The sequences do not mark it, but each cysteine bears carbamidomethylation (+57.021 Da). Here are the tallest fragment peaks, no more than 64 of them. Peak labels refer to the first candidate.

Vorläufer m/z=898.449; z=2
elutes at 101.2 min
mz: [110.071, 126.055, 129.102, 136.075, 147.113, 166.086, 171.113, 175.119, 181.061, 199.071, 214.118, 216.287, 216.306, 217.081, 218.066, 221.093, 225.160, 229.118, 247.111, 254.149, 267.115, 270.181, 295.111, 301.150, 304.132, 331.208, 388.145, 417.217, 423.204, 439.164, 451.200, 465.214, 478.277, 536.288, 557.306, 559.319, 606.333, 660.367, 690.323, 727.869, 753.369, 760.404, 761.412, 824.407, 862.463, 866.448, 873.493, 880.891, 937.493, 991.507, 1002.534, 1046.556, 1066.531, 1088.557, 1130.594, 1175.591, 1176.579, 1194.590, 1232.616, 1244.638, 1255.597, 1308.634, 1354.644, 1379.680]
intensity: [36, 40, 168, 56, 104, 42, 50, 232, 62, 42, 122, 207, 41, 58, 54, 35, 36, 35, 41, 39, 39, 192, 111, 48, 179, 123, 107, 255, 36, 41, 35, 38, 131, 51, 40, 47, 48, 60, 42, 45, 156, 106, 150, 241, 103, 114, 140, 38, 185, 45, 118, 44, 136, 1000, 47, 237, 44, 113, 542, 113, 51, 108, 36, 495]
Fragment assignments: 129.102 is y1-H2O, 147.113 is y1, 171.113 is b2, 247.111 is internal VM(+15.99), 267.115 is internal M(+15.99)F-CO, 270.181 is b3, 295.111 is internal M(+15.99)F, 304.132 is internal GVM(+15.99), 417.217 is b4, 439.164 is internal M(+15.99)FGS, 451.200 is internal GVM(+15.99)F, 557.306 is b6-CH4SO, 559.319 is y6, 660.367 is y7, 690.323 is b7-H2O, 761.412 is y8, 862.463 is y9, 866.448 is precursor-CH4SO++, 991.507 is y10, 1088.557 is y11, 1175.591 is y12, 1232.616 is y13, 1379.680 is y14
Peptide call: IGVM(+15.99)FGSPETTTGGNALK - 0.99
Modified residues: oxidation on M4
Explained intensity: 54%
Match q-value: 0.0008
Order not shown by the fragments: I1-G2, G13-L17

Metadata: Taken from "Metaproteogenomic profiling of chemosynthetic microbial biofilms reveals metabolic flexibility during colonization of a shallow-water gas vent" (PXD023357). Recorded for this sample: organism: microbial mat metagenome (Epsilon- and Gammaproteobacteria); material: filamentous microbial biofilm; setting: shallow-water marine gas vent, about 3 m depth; extract: total protein, Laemmli buffer and urea, in-gel trypsin digest; method: label-free nanoLC-MS/MS, C18, Q Exactive HF, data-dependent acquisition. The digesting enzyme was trypsin.